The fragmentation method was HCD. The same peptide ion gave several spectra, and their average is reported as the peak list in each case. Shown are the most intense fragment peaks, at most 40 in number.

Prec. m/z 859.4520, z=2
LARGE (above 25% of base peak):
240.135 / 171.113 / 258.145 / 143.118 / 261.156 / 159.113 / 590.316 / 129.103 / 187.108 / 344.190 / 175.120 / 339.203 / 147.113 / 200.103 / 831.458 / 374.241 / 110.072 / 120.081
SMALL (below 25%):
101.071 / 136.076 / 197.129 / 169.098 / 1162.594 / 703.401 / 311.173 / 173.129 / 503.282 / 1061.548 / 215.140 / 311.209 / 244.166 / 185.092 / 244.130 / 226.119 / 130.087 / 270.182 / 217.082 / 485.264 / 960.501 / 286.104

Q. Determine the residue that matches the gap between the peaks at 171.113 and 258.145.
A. The gap equals 87.032 and corresponds to serine (S), which has a residue mass of 87.032.

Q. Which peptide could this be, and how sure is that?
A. GISVAQTTEGALSEINK
ID confidence: near certain, 99%
Lower-ranked matches: none

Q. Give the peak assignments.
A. y1 = 147.113; y2 = 261.156; y3 = 374.241; y4 = 503.282; y5 = 590.316; y6 = 703.401; y8 = 831.458; y9 = 960.501; y10 = 1061.548; y11 = 1162.594; b2 = 171.113; b3 = 258.145; y1-H2O = 129.103; y1-NH3 = 130.087; y2-NH3 = 244.130; b3-H2O = 240.135; b4-H2O = 339.203; a2 = 143.118; internal-SV-CO = 159.113; internal-SV-H2O = 169.098; internal-SV = 187.108; internal-AQ = 200.103; internal-SE = 217.082; Imm-Q = 101.071

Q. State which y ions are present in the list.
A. y1, y2, y3, y4, y5, y6, y8, y9, y10 and y11.

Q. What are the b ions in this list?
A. b2 and b3.

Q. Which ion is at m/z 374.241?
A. The ion observed at m/z 374.241 is y3. It represents the last 3 residues (INK), charge 1+.